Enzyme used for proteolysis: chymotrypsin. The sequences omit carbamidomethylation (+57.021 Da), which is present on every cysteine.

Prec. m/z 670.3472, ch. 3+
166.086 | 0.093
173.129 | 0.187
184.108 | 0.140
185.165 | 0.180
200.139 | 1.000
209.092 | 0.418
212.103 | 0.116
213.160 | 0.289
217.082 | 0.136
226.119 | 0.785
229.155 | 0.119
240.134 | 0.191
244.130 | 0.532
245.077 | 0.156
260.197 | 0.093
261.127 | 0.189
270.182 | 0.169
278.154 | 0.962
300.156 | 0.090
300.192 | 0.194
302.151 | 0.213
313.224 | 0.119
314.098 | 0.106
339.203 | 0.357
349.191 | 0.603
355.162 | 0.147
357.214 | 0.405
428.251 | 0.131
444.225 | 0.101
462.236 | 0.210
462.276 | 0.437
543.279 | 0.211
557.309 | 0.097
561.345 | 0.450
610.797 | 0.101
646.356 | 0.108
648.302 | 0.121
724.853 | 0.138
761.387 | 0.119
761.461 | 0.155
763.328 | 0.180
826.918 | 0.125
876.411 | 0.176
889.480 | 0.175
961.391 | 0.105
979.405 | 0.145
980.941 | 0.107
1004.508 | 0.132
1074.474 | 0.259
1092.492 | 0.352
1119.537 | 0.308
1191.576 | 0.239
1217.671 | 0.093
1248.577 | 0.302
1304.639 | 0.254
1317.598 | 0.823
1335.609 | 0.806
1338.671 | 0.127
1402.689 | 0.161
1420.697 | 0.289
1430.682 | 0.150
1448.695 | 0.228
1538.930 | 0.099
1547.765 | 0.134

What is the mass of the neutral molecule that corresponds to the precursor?
2008.020 Da, calculated as (m/z − 1.00728) × 3.

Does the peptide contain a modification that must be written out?
No, there is none to report.

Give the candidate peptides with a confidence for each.
1. DKLGEKFADDESIVIAKM 0.99

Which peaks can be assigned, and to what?
200.139: AK internal; 278.154: y2; 1317.598: b12-H2O; 1335.609: b12; 226.119: b2-H2O; 349.191: y3; 244.130: b2; 561.345: y5; 462.276: y4; 357.214: b3; 339.203: b3-H2O; 1119.537: b10; 1248.577: b11; 213.160: IV internal; 1420.697: a13; 1448.695: b13; 543.279: b5; 462.236: GEKF internal; 300.192: SIV internal; 261.127: y2-NH3; 185.165: IV-CO internal; 889.480: b8; 245.077: DE internal; 761.461: y7; 1430.682: b13-H2O; 724.853: b13^2; 217.082: ES internal; 1547.765: b14; 1004.508: b9; 428.251: KLGE internal; 1338.671: y12; 826.918: y15^2; 313.224: IAK internal; 300.156: LGE internal

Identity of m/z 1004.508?
m/z 1004.508 is assigned as b9, that is, the first 9 residues (DKLGEKFAD), charge 1+.